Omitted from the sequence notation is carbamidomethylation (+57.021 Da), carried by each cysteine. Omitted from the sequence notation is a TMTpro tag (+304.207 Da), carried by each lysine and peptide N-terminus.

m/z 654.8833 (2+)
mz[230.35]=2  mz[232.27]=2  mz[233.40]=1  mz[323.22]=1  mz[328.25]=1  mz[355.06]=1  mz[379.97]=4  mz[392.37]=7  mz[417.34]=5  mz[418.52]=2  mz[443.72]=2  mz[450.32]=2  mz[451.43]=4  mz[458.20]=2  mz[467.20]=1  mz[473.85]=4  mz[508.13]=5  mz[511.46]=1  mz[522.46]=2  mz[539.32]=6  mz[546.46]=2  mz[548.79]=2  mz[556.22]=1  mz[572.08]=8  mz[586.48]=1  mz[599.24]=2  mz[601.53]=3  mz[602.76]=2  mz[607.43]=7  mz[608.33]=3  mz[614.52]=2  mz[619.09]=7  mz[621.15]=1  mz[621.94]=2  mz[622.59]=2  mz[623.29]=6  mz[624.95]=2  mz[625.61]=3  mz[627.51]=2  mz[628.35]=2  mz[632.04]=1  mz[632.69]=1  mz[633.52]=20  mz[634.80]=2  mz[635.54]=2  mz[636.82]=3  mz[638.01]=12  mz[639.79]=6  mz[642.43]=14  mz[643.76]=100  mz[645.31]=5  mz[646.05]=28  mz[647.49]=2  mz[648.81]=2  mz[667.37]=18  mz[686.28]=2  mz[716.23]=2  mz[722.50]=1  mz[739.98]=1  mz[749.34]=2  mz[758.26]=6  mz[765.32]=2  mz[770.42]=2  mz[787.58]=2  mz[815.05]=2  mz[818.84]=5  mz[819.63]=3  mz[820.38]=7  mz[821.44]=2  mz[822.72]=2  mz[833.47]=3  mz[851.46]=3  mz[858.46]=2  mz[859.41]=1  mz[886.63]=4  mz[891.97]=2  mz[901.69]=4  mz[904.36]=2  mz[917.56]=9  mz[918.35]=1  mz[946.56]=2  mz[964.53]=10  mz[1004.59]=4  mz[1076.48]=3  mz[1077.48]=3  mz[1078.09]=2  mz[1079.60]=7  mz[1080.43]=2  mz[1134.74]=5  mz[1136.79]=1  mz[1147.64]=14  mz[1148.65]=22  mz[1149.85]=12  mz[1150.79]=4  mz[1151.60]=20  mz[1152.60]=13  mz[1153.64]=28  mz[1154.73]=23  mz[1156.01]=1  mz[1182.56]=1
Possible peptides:
1) SFQPSLLGR [confident]
Mass error: -0.1 ppm
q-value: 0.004
Source protein: Double-stranded RNA-specific adenosine deaminase (ADAR, P55265)
Position in protein: 858-866
Taxon: Homo sapiens
Neutral mass: 1307.752 Da
Residues whose order the peaks leave open: P4-S5, L7-G8
Fragment ions:
  642.43 y6
  770.42 y7
  917.56 y8
  392.37 b1
  539.32 b2
  667.37 b3
  851.46 b5
  964.53 b6
  1134.74 b8
  833.47 b5-H2O
  646.05 prec-H2O^2

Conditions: Source species: Homo sapiens. Experimental condition: material: cultured cells; health: pancreatic ductal adenocarcinoma (KRAS mutant); extract: total peptides (global proteome); multiplexed conditions: SCH772984 1 uM vs vehicle (DMSO), 1 h and 24 h; fraction: 15. Protein cleavage by trypsin. Spectra were recorded on Orbitrap Fusion Lumos using CID fragmentation. MS2 resolution: low (0.5 m/z tolerance).